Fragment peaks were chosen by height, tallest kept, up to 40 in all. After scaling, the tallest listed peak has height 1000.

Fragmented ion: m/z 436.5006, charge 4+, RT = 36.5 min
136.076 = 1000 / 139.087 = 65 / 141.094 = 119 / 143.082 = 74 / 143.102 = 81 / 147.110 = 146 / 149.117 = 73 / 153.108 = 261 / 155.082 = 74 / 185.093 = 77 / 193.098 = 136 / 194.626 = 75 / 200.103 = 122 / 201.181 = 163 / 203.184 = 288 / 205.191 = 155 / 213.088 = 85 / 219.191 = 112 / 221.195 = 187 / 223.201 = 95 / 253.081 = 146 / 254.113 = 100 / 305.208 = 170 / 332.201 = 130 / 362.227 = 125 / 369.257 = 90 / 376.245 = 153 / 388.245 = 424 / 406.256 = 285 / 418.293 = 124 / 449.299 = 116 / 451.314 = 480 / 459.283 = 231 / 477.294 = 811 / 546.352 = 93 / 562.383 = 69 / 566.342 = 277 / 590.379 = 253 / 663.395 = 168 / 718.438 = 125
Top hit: (+304.21)-TAIQAAGYPDK(+304.21) (confident)
Mods: an iTRAQ 8-plex tag on the N-terminus and an iTRAQ 8-plex tag on K11 | Molecular formula: C64[13C]14H127N19[15N]2O23 | Explained intensity: 55% | Bonds covered: 7 of 10 | Observed mass: 1741.973 Da
Annotated peaks:
136.08 → imm. Y
143.08 → int AA
185.09 → int PD-CO
200.10 → int QA
213.09 → int PD
332.20 → y3^2
406.26 → b1
449.30 → a2
451.31 → y1
459.28 → b2-H2O
477.29 → b2
562.38 → a3
566.34 → y2
590.38 → b3
663.40 → y3
718.44 → b4

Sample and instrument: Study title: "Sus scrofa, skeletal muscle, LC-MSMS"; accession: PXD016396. This sample is of Sus scrofa domesticus origin. Sample details: run type: fraction series; strain: Duroc x Landrace x Large White crossbred; material: longissimus dorsi skeletal muscle; multiplexed diets: control (1.31% lysine), lysine deficiency (0.83% lysine), lysine rescue, pooled reference; fraction: 12. Proteins were cut into peptides with trypsin. Instrument and fragmentation method: Orbitrap Fusion, HCD.